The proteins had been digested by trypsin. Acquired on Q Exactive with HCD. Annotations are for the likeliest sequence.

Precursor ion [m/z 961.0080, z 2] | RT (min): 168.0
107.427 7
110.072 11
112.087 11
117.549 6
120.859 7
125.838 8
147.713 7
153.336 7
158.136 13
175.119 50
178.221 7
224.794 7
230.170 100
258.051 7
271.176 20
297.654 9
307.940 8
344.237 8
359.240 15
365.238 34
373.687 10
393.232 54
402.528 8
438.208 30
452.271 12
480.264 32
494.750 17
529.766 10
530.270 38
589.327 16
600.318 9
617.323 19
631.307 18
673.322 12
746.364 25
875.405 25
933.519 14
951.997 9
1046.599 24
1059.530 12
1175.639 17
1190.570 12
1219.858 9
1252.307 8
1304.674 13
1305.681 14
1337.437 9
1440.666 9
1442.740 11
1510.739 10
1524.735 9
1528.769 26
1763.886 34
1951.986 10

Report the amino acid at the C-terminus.
Arginine, symbol R.

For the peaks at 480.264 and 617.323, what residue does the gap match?
Observed difference: 137.059. Matching residue: histidine (H). Residue mass: 137.059.

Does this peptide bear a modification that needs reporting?
Yes, the peptide bears a TMT 6/10/11-plex tag on the N-terminus.

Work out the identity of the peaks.
y1 +R at 175.119 | y3 +AL at 359.240 | y9 at 933.519 | y10 +I at 1046.599 | y11 +E at 1175.639 | y12 +E at 1304.674 | y14 +SH at 1528.769 | b1 +(tmt)-Y at 393.232 | b2 +S at 480.264 | b3 +H at 617.323 | b4 +E at 746.364 | b5 +E at 875.405 | b7 +IA at 1059.530 | b7(2+) at 530.270 | b8 +M at 1190.570 | b9(2+) +A at 631.307 | y2-17 at 271.176 | a1 at 365.238 | a2 at 452.271 | a3 at 589.327 | p-18(2+) at 951.997 | imm H at 110.072 | imm R-17 at 112.087 | intact tag at 230.170 | y12 13C at 1305.681

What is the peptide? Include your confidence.
(tmt)-YSHEEIAMATVTALR (confidence 0.99)

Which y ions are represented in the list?
y1, y3, y9, y10, y11, y12 and y14.

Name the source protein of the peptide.
Fructose-bisphosphate aldolase A (ALDOA, P00883), residues 244 to 258.

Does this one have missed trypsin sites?
Missed cleavages: none.